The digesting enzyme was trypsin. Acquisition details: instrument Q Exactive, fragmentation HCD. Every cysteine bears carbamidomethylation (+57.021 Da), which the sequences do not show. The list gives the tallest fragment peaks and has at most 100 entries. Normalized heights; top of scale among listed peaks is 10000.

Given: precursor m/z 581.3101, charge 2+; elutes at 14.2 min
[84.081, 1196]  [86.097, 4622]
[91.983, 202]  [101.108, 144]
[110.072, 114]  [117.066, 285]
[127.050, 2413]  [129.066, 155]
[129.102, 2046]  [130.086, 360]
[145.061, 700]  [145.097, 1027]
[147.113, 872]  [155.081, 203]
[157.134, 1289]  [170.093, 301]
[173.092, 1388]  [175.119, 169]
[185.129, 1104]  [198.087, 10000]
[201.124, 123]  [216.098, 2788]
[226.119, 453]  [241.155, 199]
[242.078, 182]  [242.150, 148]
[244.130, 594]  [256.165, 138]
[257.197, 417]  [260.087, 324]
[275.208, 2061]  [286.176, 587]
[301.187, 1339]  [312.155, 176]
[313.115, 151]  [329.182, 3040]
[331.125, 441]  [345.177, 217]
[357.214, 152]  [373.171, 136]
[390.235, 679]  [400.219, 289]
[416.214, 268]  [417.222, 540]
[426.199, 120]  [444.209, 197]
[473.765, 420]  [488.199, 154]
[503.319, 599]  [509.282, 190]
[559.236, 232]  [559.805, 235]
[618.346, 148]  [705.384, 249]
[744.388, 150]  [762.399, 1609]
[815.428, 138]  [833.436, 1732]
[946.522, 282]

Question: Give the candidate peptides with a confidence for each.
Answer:
* (carb)-TALAGSDIDKK: good

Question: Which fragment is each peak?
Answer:
84.081	immonium K-NH3
86.097	immonium L/I
101.108	immonium K
117.066	a1
129.066	internal AG
129.102	y1-H2O
130.086	y1-NH3
145.061	b1
147.113	y1
157.134	internal AL-CO
185.129	internal AL
198.087	b2-H2O
216.098	b2
242.078	internal GSD-H2O
242.150	internal LAG
244.130	internal DK
256.165	internal ALA
257.197	y2-H2O
260.087	internal GSD
275.208	y2
301.187	a3
329.182	b3
331.125	internal AGSD
357.214	internal IDK
373.171	internal GSDI
390.235	y3
400.219	b4
417.222	y8²⁺
473.765	y9²⁺
503.319	y4
509.282	y10²⁺
618.346	y5
705.384	y6
744.388	y7-H2O
762.399	y7
815.428	y8-H2O
833.436	y8
946.522	y9

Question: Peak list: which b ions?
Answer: b1, b2, b3 and b4.

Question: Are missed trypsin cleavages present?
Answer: Missed after K10; count 1.

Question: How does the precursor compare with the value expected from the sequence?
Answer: +1.7 ppm, based on a calculated m/z of 581.3091.

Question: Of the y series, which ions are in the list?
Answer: y1, y2, y3, y4, y5, y6, y7, y8, y9 and y10.